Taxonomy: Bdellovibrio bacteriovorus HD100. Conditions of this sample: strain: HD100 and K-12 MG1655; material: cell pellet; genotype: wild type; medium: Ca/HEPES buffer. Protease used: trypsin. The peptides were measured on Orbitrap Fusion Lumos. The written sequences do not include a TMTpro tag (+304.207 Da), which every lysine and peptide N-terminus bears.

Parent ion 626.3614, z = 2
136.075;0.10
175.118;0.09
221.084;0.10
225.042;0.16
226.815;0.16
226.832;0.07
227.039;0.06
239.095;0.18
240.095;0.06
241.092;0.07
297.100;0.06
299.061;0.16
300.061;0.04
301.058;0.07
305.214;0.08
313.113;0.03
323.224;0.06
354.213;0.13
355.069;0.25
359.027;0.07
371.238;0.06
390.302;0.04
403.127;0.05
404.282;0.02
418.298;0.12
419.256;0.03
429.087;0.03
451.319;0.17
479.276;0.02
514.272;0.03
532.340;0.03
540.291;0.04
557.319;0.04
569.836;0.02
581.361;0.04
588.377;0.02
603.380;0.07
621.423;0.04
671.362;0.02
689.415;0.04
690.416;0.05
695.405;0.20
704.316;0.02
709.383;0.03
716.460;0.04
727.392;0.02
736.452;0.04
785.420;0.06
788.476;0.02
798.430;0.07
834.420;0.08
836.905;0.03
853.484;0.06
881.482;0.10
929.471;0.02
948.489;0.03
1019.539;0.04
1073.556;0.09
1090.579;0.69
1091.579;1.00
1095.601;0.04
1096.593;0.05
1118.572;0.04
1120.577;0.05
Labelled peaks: 175.118 -> y1+ +R, 371.238 -> y3+ +PV, 557.319 -> y4+ +W, 671.362 -> y5+ +N, 834.420 -> y6+ +Y, 418.298 -> b1+ +I, 581.361 -> b2+ +Y, 695.405 -> b3+ +N, 881.482 -> b4+ +W, 354.213 -> y3-NH3+, 540.291 -> y4-NH3+, 390.302 -> a1+, 853.484 -> a4+, 136.075 -> Imm-Y, 305.214 -> cleaved tag
Top hit: IYNWPVR (0.99)
Modifications: only the fixed ones | Theoretical neutral mass: 1250.7096 Da | Share of listed intensity explained: 21% | Bond coverage: 5 of 6 | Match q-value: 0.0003 | From protein: Uncharacterized protein (Bd0173, Q6MRB7) | Organism: Bdellovibrio bacteriovorus | Precursor neutral mass: 1250.708 Da
Likely co-fragmented peptide: SSFTAMYTAVTTHR/3 at m/z 626.32, with 479.276 -> b2+, 514.272 -> y4+, 727.392 -> b4+, 785.420 -> y7+, 798.430 -> b5+, 929.471 -> b6+, 948.489 -> y8+